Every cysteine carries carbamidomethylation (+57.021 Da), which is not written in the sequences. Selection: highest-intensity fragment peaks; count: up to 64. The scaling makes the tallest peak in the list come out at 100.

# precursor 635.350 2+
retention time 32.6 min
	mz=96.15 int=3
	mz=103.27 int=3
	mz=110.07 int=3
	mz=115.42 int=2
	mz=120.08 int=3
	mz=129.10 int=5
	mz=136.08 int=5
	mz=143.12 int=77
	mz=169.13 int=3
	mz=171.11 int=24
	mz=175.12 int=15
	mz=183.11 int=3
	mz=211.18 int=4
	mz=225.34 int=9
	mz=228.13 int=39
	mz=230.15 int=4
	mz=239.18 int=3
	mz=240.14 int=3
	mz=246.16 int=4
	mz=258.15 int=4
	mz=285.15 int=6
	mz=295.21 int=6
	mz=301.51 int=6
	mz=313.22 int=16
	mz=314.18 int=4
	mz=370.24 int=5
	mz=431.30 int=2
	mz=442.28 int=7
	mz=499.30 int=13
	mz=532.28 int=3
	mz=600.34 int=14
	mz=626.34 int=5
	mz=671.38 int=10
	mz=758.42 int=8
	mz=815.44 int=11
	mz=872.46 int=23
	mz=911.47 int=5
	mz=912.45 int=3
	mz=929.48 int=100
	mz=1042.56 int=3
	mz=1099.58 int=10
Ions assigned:
  143.12 a2
  171.11 b2
  175.12 y1
  228.13 b3
  246.16 y2
  285.15 internal-GIGG
  442.28 y4
  499.30 y5
  600.34 y6
  626.34 p-H2O++
  671.38 y7
  758.42 y8
  815.44 y9
  872.46 y10
  911.47 y11-H2O
  912.45 y11-NH3
  929.48 y11
  1042.56 y12
  1099.58 y13
Peptide call: GIGIGGGSATGPVAR
ID confidence: firm
Modified residues: none; Elemental formula: C53H92N18O18; Explained intensity: 79%; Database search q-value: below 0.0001

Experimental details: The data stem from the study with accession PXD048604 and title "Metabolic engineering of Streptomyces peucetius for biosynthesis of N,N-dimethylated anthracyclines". Source species: Streptomyces peucetius subsp. caesius. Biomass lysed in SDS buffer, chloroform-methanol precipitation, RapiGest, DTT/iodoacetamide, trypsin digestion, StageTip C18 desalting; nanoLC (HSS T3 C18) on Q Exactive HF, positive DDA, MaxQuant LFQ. Enzymatic digestion was performed using trypsin. Spectra from Q Exactive HF, fragmentation method HCD.